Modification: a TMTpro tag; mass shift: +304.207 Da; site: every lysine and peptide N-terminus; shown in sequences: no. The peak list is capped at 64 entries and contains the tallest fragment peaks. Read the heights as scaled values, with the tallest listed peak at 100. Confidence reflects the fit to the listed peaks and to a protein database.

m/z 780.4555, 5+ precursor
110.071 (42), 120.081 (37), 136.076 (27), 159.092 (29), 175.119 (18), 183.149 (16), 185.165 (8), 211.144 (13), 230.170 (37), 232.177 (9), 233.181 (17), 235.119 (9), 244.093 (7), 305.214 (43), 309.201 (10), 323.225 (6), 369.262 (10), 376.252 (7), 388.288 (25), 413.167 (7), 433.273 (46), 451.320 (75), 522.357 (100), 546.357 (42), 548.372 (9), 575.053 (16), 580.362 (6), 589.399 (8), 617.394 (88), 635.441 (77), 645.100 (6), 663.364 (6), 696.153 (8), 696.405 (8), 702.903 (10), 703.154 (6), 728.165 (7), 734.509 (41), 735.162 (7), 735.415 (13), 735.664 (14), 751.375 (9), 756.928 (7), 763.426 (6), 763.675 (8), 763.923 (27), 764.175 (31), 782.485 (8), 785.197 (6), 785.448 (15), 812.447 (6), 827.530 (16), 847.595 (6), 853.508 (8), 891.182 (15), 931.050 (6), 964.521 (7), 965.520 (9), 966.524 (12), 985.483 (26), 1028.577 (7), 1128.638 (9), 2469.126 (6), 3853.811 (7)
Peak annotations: y1 (451.32); y2 (522.36); y3 (635.44); y4 (734.51); y5 (847.60); b1 (433.27); b2 (546.36); b3 (617.39); b5 (827.53); b7 (1128.64); b15+++ (891.18); a3 (589.40); internal PI-CO (183.15); internal PI (211.14); internal EN (244.09); internal TYKD (812.45); imm. H (110.07); imm. Y (136.08); imm. W (159.09); intact tag (305.21)
Candidates, best first: {"QLAPIWDKLGETYKDHENIVIAK": "99%"}
Molecular formula: C155[13C]28H293N35[15N]8O48
Share of listed intensity explained: 57%
Cleavages seen: 11 of 22
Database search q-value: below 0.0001
From protein: Protein disulfide-isomerase (P4HB, P07237)
Residues: 402-424
Observed mass: 3897.241 Da
Stretches of unproven order: P4-I5, W6-D7, K8-D15, H16-N18

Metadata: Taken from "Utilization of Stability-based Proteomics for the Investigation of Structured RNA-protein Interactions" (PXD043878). Sample species: Homo sapiens. Sample details: strain: LNCaP; material: nuclear lysate. Enzyme used for proteolysis: trypsin. The peptide ions were fragmented by HCD; the mass spectrometer was Orbitrap Exploris 480.